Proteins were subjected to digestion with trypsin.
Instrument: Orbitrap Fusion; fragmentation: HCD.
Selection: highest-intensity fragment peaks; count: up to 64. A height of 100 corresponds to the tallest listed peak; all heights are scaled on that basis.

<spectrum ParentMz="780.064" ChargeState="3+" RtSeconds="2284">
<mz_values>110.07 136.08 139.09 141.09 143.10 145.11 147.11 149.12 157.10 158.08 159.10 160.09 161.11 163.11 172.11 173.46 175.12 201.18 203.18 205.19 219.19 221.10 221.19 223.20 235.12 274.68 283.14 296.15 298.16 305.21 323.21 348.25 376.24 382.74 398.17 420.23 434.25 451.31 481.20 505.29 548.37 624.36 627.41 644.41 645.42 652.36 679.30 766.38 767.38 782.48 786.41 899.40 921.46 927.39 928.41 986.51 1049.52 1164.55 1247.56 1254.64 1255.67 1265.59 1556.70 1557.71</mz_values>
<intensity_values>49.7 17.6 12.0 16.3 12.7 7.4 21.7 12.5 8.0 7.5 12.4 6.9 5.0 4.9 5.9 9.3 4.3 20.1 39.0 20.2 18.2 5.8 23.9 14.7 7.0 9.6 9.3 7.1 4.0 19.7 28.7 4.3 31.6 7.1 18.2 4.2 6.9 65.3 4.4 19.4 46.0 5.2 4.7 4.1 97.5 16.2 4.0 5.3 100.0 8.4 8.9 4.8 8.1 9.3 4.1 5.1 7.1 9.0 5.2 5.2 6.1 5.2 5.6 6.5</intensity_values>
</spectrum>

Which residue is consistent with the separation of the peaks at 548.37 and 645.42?
Observed difference: 97.05. Matching residue: proline (P). Residue mass: 97.05.

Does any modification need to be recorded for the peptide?
Yes. To report: an iTRAQ 8-plex tag on the N-terminus and an iTRAQ 8-plex tag on K15.

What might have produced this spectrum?
(+304.21)-AEFDPGQDTYQHPPK(+304.21), probability 0.99

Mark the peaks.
[(110.07, "immonium H"), (136.08, "immonium Y"), (235.12, "internal-HP"), (274.68, "y2++"), (283.14, "internal-PGQ"), (323.21, "y3++"), (348.25, "a1"), (376.24, "b1"), (398.17, "internal-DPGQ"), (451.31, "y1"), (505.29, "b2"), (548.37, "y2"), (624.36, "a3"), (627.41, "y3-H2O"), (645.42, "y3"), (652.36, "b3"), (767.38, "b4"), (782.48, "y4"), (786.41, "y11++"), (921.46, "b6"), (1049.52, "b7"), (1164.55, "b8"), (1247.56, "b9-H2O"), (1265.59, "b9"), (1556.70, "b11"), (1557.71, "b11 13C")]

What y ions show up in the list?
y1, y2, y3, y4 and y11.

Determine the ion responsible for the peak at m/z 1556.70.
m/z: 1556.70 | Ion: b11 | Description: the first 11 residues (AEFDPGQDTYQ), charge 1+

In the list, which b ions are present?
b1, b2, b3, b4, b6, b7, b8, b9 and b11.

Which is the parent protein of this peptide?
Aconitate hydratase, mitochondrial (ACO2, P16276), residues 535 to 549; number of other genes with the same peptide: 9.